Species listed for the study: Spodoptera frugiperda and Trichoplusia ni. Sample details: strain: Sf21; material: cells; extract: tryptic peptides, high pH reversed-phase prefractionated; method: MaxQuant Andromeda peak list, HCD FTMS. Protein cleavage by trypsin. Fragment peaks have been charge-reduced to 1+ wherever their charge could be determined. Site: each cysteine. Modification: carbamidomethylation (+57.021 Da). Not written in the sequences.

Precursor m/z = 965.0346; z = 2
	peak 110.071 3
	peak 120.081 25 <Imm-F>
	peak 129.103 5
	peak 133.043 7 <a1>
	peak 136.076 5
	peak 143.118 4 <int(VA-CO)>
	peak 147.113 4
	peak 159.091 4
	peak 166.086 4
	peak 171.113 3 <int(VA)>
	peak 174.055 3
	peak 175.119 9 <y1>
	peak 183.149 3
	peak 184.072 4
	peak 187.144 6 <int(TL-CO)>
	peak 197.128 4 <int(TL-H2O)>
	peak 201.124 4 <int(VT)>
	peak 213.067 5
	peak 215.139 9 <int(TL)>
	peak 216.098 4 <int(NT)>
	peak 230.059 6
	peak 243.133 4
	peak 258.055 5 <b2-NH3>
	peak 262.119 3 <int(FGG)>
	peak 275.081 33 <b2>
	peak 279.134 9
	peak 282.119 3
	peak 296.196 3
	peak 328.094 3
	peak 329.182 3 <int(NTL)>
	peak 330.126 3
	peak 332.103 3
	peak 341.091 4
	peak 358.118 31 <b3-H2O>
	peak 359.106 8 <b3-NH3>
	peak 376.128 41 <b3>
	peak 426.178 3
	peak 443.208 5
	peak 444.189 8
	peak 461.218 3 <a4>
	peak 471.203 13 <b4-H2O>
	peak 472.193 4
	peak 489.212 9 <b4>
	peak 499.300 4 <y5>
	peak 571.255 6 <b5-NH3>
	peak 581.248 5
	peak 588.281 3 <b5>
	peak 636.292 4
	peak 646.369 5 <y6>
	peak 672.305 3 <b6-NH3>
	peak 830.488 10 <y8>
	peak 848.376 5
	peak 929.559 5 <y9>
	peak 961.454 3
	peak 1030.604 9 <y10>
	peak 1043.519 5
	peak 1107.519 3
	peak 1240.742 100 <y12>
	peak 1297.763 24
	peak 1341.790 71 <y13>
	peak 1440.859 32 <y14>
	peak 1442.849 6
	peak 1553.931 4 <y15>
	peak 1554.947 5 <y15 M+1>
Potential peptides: {"CNTLVTPLTVALFGGPLR": "very strong"}
Molecular formula: C87H145N23O24S | Theoretical neutral mass: 1928.0554 Da | Precursor mass error: -0.4 ppm | Matched intensity: 76% | Bond coverage: 11 of 17 | Residues the ladder does not order: C1-N2, P7-L8, A11-L12, G14-L17